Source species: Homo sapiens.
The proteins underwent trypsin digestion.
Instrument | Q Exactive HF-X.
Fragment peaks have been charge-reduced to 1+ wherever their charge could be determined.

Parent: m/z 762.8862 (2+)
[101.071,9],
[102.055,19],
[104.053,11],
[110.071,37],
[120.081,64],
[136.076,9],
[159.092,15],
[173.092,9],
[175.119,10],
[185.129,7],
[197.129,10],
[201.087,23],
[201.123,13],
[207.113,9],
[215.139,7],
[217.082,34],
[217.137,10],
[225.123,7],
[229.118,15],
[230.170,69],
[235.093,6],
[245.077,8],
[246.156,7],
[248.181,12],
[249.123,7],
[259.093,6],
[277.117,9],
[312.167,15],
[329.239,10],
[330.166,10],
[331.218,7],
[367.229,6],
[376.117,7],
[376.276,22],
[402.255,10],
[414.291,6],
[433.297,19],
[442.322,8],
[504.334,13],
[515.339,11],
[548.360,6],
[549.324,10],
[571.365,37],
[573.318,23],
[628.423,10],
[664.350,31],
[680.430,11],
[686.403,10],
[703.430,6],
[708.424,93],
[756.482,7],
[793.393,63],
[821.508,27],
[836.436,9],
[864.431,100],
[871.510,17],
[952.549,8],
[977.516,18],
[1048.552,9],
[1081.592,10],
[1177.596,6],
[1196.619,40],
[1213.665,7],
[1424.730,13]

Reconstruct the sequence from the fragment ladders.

Precursor m/z = 762.8862, charge = 2+, neutral mass = 1523.758 Da.

With a proton (1.007) as the starting point, the b ladder from the N-terminus reads:
b1 331.218: +330.211 = T with the terminal +229.16
b2 402.255: +71.037 = A
b3 549.324: +147.069 = F
b4 664.350: +115.026 = D
b5 793.393: +129.043 = E
b6 864.431: +71.038 = A
b7 977.516: +113.085 = L/I
b8 1048.552: +71.036 = A
b9 1177.596: +129.044 = E
(MH+ - H2O) less the final b ion: 329.16 = an open gap

Sequence with mass gaps: [+229.1629]-TAFDEALAE<gap 329.16>. L = Leu or Ile.

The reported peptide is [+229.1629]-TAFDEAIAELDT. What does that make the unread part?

329.16: LDT, 329.159 by calculation
Calculated mass 1523.756 Da; observed 1523.758 Da.

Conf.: 0.99
Matched peaks:
ion	m/z
y2	235.093
b1	331.218
b2	402.255
b3	549.324
b4	664.350
b5	793.393
b6	864.431
b7	977.516
b8	1048.552
b9	1177.596
y1-H2O	102.055
y2-H2O	217.082
y3-H2O	330.166
a6	836.436
F immonium	120.081
intact tag	230.170